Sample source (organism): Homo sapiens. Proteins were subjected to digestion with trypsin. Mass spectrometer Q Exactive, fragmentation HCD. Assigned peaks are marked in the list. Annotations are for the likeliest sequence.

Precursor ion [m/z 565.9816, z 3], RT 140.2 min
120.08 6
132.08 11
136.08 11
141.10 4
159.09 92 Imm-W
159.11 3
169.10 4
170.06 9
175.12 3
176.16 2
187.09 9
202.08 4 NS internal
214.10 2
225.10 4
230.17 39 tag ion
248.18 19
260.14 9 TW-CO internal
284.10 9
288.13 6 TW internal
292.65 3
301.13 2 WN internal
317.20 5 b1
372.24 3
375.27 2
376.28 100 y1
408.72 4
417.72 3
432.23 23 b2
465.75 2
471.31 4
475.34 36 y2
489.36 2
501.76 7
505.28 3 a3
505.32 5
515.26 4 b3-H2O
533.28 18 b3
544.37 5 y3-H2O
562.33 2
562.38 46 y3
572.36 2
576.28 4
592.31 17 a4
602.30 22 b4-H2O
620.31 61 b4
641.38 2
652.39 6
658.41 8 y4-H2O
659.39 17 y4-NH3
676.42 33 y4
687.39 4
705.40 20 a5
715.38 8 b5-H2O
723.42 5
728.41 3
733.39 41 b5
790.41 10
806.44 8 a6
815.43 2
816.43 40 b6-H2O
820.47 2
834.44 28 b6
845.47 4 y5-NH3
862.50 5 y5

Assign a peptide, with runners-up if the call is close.
[+229.1629]-SDTSLTWNSVK[+229.1629] [99%]

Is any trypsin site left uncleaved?
The peptide contains none.